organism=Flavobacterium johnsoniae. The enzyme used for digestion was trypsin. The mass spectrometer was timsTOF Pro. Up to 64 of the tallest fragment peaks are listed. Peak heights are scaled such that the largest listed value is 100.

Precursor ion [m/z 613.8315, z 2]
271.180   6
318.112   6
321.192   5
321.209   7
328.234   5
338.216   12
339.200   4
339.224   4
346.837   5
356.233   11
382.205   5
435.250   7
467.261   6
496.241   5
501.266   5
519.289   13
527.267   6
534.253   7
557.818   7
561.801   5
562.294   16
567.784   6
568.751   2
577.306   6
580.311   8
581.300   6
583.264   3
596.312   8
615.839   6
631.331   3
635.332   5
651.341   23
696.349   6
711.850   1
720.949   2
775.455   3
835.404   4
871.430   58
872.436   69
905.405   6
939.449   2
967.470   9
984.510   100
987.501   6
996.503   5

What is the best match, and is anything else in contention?
NKIYGAYELR
Estimated confidence: very high

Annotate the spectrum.
y2-NH3 (271.180) | a3 (328.234) | b3-H2O (338.216) | b3-NH3 (339.200) | b3 (356.233) | b4 (519.289) | y4-H2O (562.294) | y4 (580.311) | y5 (651.341) | y7 (871.430) | b8 (939.449) | y8-NH3 (967.470) | y8 (984.510)

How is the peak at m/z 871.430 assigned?
m/z: 871.430 | Ion: y7 | Description: the last 7 residues (YGAYELR), charge 1+

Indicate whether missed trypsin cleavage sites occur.
The peptide has 1, after K2.

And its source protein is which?
Outer membrane transport energization protein TonB (SAMN05444388_11110, A0A1M5T6L6), residues 19 to 28 (other genes whose proteins hold it: 1).

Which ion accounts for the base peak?
Ion: y8. m/z: 984.510. Corresponds to the last 8 residues (IYGAYELR), charge 1+.